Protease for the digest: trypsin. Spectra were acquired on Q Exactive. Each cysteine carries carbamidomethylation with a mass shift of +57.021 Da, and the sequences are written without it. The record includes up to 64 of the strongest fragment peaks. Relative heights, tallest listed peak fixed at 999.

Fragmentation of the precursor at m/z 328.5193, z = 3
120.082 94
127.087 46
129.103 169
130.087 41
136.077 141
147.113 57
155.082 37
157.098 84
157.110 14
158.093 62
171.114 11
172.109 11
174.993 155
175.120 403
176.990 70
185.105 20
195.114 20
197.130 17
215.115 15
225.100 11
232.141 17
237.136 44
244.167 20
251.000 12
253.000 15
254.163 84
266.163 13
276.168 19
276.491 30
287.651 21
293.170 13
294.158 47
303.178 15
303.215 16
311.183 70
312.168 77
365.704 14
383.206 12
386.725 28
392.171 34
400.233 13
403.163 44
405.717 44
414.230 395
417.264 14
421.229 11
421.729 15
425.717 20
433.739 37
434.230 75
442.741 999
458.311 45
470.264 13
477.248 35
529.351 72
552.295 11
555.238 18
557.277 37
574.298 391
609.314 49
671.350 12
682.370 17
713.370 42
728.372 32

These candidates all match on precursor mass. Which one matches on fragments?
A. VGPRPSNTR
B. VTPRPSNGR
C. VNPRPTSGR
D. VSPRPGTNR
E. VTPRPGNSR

Best fit: A
b and y ions matched in the spectrum: 9 for A, 4 for B, 3 for C, 2 for D and 3 for E.

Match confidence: 99%
What each peak is:
175.120  y1 +R
276.168  y2 +T
477.248  y4 +SN
574.298  y5 +P
287.651  y5²⁺
365.704  y6²⁺ +R
414.230  y7²⁺ +P
276.491  y7³⁺
442.741  y8²⁺ +G
157.098  b2 +VG
157.110  y1-H2O
158.093  y1-NH3
713.370  y6-NH3
405.717  y7-NH3²⁺
433.739  y8-H2O²⁺
434.230  y8-NH3²⁺
129.103  a2
127.087  internal-GP-CO
155.082  internal-GP
254.163  internal-PR
311.183  internal-GPR
552.295  internal-PRPSN